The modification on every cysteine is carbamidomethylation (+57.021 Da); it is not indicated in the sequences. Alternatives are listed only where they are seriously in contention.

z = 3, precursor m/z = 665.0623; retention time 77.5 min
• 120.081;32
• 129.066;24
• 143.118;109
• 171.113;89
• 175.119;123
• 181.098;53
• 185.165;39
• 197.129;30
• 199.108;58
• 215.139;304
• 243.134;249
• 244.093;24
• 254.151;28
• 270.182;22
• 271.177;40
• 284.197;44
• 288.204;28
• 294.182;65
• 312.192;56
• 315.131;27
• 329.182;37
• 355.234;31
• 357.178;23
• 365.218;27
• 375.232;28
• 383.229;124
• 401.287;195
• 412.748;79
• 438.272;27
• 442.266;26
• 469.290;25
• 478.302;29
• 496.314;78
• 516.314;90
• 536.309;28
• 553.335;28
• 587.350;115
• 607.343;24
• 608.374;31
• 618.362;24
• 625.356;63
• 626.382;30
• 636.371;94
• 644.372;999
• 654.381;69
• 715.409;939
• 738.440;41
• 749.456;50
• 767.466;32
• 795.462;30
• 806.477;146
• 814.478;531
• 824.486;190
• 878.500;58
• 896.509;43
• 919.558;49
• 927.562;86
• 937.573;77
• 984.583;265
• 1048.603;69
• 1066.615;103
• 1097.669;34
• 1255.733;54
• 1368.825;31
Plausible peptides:
* LEPTIALGTLGIVAGADILR (secure)
Chemical formula: C90H157N23O27 | Calculated mass: 1992.1619 Da | Error: +1.6 ppm | Matched intensity: 83% | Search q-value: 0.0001 | Taxon: Dehalobacter restrictus | Neutral mass: 1992.165 Da | Order not shown by the fragments: L1-E2, P3-A6
Ion assignments: 129.066 (int AG) | 143.118 (int LG-28) | 171.113 (int LG) | 175.119 (y1) | 181.098 (int PT-18) | 199.108 (int PT) | 215.139 (a2) | 243.134 (b2) | 244.093 (int GAD) | 270.182 (int GIV) | 271.177 (y2-17) | 284.197 (int LGI) | 288.204 (y2) | 294.182 (y5^2+) | 312.192 (a3) | 315.131 (int AGAD) | 329.182 (int GTLG) | 355.234 (int IALG) | 357.178 (int GADI) | 383.229 (int PTIA) | 401.287 (y3) | 496.314 (int PTIAL) | 516.314 (y4) | 536.309 (b5-18) | 553.335 (int PTIALG) | 587.350 (y5) | 607.343 (b6-18) | 625.356 (b6) | 644.372 (y6) | 715.409 (y7) | 738.440 (b7) | 767.466 (a8) | 795.462 (b8) | 814.478 (y8) | 878.500 (b9-18) | 896.509 (b9) | 927.562 (y9) | 984.583 (y10) | 1048.603 (b11-18) | 1066.615 (b11) | 1097.669 (y11) | 1255.733 (y13) | 1368.825 (y14)

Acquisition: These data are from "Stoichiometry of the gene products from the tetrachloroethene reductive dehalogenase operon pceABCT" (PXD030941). The sample was sourced from Dehalobacter restrictus. Sonication lysis, ultracentrifugation into soluble and membrane fractions, RapiGest, reduction/alkylation, Trypsin/LysC digestion, C18 stage tip; nanoLC C18 150 min gradient on Orbitrap Exploris 480, DDA top10 HCD. Proteins were digested with trypsin. Instrument: Orbitrap Exploris 480 (fragmentation by HCD).